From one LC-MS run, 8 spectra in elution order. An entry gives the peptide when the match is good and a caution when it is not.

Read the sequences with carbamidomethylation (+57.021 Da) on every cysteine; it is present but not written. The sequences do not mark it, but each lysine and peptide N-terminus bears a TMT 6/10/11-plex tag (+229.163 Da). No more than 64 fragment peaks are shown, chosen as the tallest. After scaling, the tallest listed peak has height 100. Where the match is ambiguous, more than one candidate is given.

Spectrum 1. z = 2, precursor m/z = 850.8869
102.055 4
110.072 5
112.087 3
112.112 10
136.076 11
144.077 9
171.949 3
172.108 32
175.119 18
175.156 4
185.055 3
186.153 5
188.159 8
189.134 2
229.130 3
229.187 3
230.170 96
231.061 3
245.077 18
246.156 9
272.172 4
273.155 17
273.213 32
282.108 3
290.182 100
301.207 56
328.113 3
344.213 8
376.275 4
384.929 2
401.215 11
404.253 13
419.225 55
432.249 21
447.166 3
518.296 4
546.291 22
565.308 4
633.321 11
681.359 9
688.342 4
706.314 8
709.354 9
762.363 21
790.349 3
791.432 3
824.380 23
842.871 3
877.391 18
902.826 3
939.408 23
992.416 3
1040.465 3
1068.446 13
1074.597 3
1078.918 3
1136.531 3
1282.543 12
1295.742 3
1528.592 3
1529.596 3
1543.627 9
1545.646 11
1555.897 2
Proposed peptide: AMNYDDEVDETR(+14.02) (tentative); AMNYDDEVDE(+14.02)TR (speculative)
The site of the modification is ambiguous.
Neutral mass: 1699.759 Da
Identified fragments (top candidate): imm(E) (102.055); imm(Y) (136.076); y1-NH3 (172.108); y1 (189.134); cleaved tag (230.170); int. DD (231.061); int. DE (245.077); y2-H2O (272.172); y2-NH3 (273.155); a1 (273.213); y2 (290.182); b1 (301.207); y3-H2O (401.215); a2 (404.253); y3 (419.225); b2 (432.249); a3 (518.296); b3 (546.291); y5 (633.321); a4 (681.359); b4 (709.354); y6 (762.363); b5 (824.380); y7 (877.391); b6 (939.408); y8 (992.416); b7 (1068.446); b9 (1282.543)

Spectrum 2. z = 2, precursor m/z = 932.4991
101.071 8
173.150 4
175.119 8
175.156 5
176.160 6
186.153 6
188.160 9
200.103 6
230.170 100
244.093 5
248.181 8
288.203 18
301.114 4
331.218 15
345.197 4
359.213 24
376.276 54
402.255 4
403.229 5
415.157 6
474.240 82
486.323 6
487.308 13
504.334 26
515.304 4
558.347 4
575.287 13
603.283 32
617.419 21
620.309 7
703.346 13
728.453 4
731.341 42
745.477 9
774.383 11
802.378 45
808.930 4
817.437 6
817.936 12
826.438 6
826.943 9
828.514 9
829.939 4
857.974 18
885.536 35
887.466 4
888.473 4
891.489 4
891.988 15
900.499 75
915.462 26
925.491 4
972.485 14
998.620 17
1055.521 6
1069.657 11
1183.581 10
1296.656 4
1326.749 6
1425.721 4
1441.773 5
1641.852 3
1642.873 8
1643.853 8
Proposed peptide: EDEQALGM(+15.99)QLQK (firm)
Modified residues: oxidation on M8; Bonds covered: 11 of 11; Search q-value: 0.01; Neutral mass: 1862.984 Da; Termini: one end was not made by the enzyme
Identified fragments: imm(Q) (101.071); int. QA (200.103); cleaved tag (230.170); a1 (331.218); b1 (359.213); y1 (376.276); b2 (474.240); y2-H2O (486.323); y2-NH3 (487.308); y2 (504.334); a3 (575.287); b3 (603.283); y3 (617.419); a4 (703.346); y4-NH3 (728.453); b4 (731.341); y4 (745.477); a5 (774.383); b5 (802.378); y5-CH4SO (828.514); y6-CH4SO (885.536); a6 (887.466); a6 M+1 (888.473); parent-CH4SO++ (900.499); b6 (915.462); b7 (972.485); y7-CH4SO (998.620); b8-CH4SO (1055.521); y8-CH4SO (1069.657); b9-CH4SO (1183.581); b10-CH4SO (1296.656)

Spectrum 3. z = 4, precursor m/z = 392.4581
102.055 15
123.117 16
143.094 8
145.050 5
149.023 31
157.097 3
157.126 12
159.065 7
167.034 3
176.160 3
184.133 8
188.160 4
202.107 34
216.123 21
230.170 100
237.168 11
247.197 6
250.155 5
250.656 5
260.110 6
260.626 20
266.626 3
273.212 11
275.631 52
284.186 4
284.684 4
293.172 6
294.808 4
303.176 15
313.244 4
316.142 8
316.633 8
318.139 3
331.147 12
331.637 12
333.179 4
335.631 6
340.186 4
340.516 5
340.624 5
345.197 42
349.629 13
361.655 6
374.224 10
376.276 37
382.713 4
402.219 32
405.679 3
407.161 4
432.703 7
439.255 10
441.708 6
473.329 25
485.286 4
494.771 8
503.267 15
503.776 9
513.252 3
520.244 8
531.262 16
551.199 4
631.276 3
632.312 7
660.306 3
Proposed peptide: unassigned
Neutral mass: 1565.803 Da

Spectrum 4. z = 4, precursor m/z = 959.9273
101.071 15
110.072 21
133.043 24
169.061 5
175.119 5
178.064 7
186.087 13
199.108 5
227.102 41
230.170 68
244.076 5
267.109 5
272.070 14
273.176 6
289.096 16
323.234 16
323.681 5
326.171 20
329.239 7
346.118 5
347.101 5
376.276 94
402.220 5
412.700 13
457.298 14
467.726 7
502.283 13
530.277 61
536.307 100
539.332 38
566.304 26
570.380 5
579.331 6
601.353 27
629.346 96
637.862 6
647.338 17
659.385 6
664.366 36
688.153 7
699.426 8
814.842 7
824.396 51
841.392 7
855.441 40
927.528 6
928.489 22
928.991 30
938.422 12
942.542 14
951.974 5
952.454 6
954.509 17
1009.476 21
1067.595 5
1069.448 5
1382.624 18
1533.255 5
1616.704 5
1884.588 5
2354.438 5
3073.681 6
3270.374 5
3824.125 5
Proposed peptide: DGQVPEVLGCGCDPHGSISSQ(+0.98)CDAAGQCQCK (tentative); DGQVPEVLGCGCDPHGSISSQCDAAGQCQCK at M+1 (tentative)
Deamidation and a 13C precursor both add about 1 Da.
Neutral mass: 3835.680 Da
Identified fragments (top candidate): imm(Q) (101.071); imm(H) (110.072); imm(C(cam)) (133.043); int. GQ (186.087); int. PE-CO (199.108); int. PE (227.102); cleaved tag (230.170); int. QC (289.096); int. VPE (326.171); int. GQC (346.118); int. CDA (347.101); y1 (376.276); b2 (402.220); y4++ (412.700); a3 (502.283); b3 (530.277); y2 (536.307); a4 (601.353); b4 (629.346); y3-NH3 (647.338); y3 (664.366); y4 (824.396); b6 (855.441); y5 (952.454); b7 (954.509); y6 (1009.476); b8 (1067.595)

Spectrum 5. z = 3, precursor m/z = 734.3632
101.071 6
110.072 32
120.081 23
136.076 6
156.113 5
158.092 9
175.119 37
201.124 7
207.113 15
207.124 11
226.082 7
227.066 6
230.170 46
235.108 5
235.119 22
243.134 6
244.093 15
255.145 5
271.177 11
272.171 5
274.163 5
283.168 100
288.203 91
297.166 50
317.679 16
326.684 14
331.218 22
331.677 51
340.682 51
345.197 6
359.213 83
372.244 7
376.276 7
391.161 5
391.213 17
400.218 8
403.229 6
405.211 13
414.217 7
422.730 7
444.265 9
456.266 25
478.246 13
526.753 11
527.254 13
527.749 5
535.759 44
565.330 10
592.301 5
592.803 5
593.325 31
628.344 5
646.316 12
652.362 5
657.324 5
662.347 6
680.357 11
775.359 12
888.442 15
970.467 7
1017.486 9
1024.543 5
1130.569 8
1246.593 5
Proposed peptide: EPHSFQDLEIENEDLR at M+1 (firm)
Modified residues: only the fixed ones; Bonds covered: 14 of 15; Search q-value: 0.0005; Neutral mass: 2200.068 Da (M+1 peak)
Identified fragments: imm(Q) (101.071); imm(H) (110.072); imm(F) (120.081); y1-NH3 (158.092); y1 (175.119); int. SF-CO (207.113); int. PH-CO (207.124); cleaved tag (230.170); int. SF (235.108); int. PH (235.119); int. LE (243.134); int. QD (244.093); y2-NH3 (271.177); y2 (288.203); b3++ (297.166); a1 (331.218); b4-H2O++ (331.677); b4++ (340.682); b1 (359.213); int. FQD (391.161); y3 (403.229); b5-H2O++ (405.211); b5++ (414.217); b2 (456.266); b6++ (478.246); b7-H2O++ (526.753); b7-H2O++ M+1 (527.254); b7++ (535.759); a3 (565.330); b8++ (592.301); b8++ M+1 (592.803); b3 (593.325); y5 (646.316); a4 (652.362); b4-H2O (662.347); b4 (680.357); y6 (775.359); y7 (888.442); y8 (1017.486); y9 (1130.569)

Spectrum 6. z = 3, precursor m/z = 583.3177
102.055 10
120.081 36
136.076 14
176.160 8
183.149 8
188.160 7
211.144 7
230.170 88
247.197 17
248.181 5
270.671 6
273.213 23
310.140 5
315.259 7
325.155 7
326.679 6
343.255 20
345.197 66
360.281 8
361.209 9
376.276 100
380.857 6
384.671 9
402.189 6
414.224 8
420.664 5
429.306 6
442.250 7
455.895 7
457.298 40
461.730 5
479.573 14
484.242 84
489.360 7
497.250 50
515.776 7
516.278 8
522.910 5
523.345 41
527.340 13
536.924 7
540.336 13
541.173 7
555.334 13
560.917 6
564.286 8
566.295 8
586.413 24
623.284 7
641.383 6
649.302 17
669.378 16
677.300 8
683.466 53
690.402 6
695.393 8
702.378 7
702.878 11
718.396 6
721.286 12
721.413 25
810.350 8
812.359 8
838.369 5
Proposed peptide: DPIYPPDPPIK with a calcium ion in place of two protons (+37.947 Da); the site is not settled (good)
Neutral mass: 1746.931 Da
Identified fragments: imm(Y) (136.076); cleaved tag (230.170); b1 (345.197); y1 (376.276); b2 (442.250); y2 (489.360); y7++ (515.776); y7++ M+1 (516.278); a3 (527.340); b3 (555.334); y3 (586.413); y4 (683.466); a4 (690.402); y10++ (702.378); y10++ M+1 (702.878); b4 (718.396); int. PIYPPD(+37.95) (721.286)

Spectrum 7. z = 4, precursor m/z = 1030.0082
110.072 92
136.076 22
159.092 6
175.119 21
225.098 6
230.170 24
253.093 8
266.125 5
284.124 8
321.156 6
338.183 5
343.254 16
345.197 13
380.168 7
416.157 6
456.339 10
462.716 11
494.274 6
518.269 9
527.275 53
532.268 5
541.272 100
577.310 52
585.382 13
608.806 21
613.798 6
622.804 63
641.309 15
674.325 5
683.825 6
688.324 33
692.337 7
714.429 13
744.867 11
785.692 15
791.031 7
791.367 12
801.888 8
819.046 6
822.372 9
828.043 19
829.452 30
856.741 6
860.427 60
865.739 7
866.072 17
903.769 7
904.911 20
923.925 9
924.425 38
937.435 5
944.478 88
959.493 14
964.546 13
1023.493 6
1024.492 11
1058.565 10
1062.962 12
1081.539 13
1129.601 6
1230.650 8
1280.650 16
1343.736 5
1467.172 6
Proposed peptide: LLEEDDHYMINEDQQGGHQLIITAVVPADM(+15.99)GVYR at M+2 (good)
Modified residues: oxidation on M30; Bonds covered: 20 of 33; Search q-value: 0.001; Neutral mass: 4116.004 Da (M+2 peak)
Identified fragments: imm(H) (110.072); imm(Y) (136.076); y1 (175.119); int. DH-CO (225.098); cleaved tag (230.170); int. DH (253.093); int. HQ (266.125); int. PAD (284.124); y5++ (321.156); y2 (338.183); b1 (343.254); int. QGGH (380.168); int. DHY (416.157); b2 (456.339); y8++ (462.716); y4 (494.274); b7-H2O++ (532.268); b7++ (541.272); y5-CH4SO (577.310); b3 (585.382); b8-H2O++ (613.798); b8++ (622.804); y5 (641.309); b9++ (688.324); y6-CH4SO (692.337); b4 (714.429); b10++ (744.867); b11++ (801.888); b19+++ (828.043); b5 (829.452); y8-CH4SO (860.427); b20+++ (865.739); b20+++ M+1 (866.072); b13++ (923.925); y8 (924.425); b6 (944.478); y9-CH4SO (959.493); y9 (1023.493); y9 M+1 (1024.492); y10-CH4SO (1058.565); b7 (1081.539); y11-CH4SO (1129.601); y12-CH4SO (1230.650); y13-CH4SO (1343.736)

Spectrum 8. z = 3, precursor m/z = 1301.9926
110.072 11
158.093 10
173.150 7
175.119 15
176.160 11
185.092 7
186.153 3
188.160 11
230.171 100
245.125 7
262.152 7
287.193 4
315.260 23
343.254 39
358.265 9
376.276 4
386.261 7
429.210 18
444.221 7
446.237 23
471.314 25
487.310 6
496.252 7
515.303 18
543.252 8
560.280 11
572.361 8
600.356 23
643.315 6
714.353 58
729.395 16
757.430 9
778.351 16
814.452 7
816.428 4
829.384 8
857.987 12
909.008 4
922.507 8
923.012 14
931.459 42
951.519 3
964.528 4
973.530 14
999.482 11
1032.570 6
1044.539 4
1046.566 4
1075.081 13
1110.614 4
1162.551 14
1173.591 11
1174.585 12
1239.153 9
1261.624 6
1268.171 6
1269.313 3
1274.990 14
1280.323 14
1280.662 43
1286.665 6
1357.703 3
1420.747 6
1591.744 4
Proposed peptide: LQEESDLELAKETFGVNNTVYGIDAM(+15.99)NPSSR at M+2 (good); LQEESDLELAKETFGVNN(+0.98)TVYGIDAM(+15.99)NPSSR at M+1 (speculative); LQEESDLELAKETFGVN(+0.98)NTVYGIDAM(+15.99)NPSSR at M+1 (speculative)
Deamidation and a 13C precursor both add about 1 Da.
Modified residues: oxidation on M26; Bonds covered: 19 of 30; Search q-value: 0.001; Neutral mass: 3902.956 Da (M+2 peak)
Identified fragments (top candidate): y1-NH3 (158.093); y1 (175.119); int. PS (185.092); cleaved tag (230.171); y2-NH3 (245.125); y2 (262.152); a1 (315.260); b1 (343.254); y4-NH3 (429.210); y4 (446.237); b2 (471.314); int. KE (487.310); y5-NH3 (543.252); y5 (560.280); a3 (572.361); b3 (600.356); y6-CH4SO (643.315); y7-CH4SO (714.353); b4 (729.395); y7 (778.351); b5 (816.428); y8-CH4SO (829.384); b11++ (857.987); b12++ (922.507); b12++ M+1 (923.012); b6 (931.459); b13-NH3++ (964.528); y10-CH4SO (999.482); b7 (1044.539); b14++ (1046.566); b15++ (1075.081); y11-CH4SO (1162.551); b8 (1173.591); b8 M+1 (1174.585); y12-CH4SO (1261.624); b19-NH3++ (1280.662); b9 (1286.665); b10 (1357.703)

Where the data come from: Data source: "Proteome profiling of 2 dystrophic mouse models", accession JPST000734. Species: Mus musculus. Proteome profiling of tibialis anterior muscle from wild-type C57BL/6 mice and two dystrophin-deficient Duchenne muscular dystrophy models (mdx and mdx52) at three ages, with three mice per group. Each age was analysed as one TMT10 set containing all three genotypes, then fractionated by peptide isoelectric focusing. Sample details: strain: C57BL/6 background; material: tibialis anterior muscle; health: mixed: healthy and Duchenne muscular dystrophy models; time: 80 weeks of age; multiplexed genotypes: wild type, mdx, mdx52 (3 mice each); fraction: IEF fraction 22. Digested with trypsin. How were the spectra acquired? On Q Exactive, using HCD.